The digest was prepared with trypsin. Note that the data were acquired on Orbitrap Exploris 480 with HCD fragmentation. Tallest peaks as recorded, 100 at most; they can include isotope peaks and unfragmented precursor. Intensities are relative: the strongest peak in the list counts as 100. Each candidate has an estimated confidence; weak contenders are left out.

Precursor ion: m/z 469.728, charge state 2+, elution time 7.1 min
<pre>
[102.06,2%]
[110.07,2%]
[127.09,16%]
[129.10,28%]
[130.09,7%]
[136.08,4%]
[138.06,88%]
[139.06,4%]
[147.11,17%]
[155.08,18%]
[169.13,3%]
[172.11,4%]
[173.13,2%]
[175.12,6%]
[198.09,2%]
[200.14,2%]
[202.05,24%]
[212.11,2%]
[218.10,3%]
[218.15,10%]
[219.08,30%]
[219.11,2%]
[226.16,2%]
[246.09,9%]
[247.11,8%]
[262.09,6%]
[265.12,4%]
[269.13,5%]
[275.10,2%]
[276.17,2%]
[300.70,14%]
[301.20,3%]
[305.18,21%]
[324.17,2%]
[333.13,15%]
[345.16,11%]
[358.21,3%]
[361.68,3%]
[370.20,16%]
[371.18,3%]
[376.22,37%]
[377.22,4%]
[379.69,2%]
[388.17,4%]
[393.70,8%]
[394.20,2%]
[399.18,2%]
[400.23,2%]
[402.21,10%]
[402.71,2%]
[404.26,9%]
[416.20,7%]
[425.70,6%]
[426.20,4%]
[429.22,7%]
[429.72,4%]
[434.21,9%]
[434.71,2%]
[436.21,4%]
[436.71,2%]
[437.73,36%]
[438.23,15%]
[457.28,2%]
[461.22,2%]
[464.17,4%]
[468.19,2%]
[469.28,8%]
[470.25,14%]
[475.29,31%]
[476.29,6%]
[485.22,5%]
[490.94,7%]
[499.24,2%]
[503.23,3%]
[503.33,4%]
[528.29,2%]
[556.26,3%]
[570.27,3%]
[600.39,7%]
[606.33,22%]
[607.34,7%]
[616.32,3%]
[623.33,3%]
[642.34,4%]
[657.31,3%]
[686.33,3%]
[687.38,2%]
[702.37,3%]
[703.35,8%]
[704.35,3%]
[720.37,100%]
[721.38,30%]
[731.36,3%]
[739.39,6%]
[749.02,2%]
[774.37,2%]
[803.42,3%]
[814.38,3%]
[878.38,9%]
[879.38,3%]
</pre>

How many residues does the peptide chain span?
Residues: 9.

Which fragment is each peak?
y1+ 147.11
y2+ 218.15
y3+ 305.18
y4+ 376.22
y5+ 475.29
y6+ 606.33
y7+ 720.37
y8++ 434.21
b2+ 219.08
b3+ 333.13
b4+ 464.17
y1-H2O+ 129.10
y1-NH3+ 130.09
y2-H2O+ 200.14
y4-H2O+ 358.21
y5-H2O+ 457.28
y7-H2O+ 702.37
y7-NH3+ 703.35
y8-CH4SO++ 402.21
y8-NH3++ 425.70
b2-CH4SO+ 155.08
b3-CH4SO+ 269.13
b5-CH4SO+ 499.24
b6-CH4SO+ 570.27
b7-CH4SO+ 657.31
p-CH4SO++ 437.73
int(NM-CO) 218.10
int(NM) 246.09
int(M[Oxidation]N) 262.09
int(NMV) 345.16
int(NMVA) 416.20
y4+ M+1 377.22
y8-CH4SO++ M+1 402.71
y8-NH3++ M+1 426.20
y8++ M+1 434.71
p-CH4SO++ M+1 438.23
y5+ M+1 476.29
y6+ M+1 607.34
y7-NH3+ M+1 704.35
y7+ M+1 721.38

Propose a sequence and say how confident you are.
- AM[Oxidation]NMVASAK (99%)

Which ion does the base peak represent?
The ion y7+ accounts for m/z 720.37: the last 7 residues (NMVASAK), charge 1+.

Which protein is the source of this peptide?
ATP synthase gamma chain (atpG, A0A4P6HS73, Solidesulfovibrio carbinolicus), residues 23 to 31.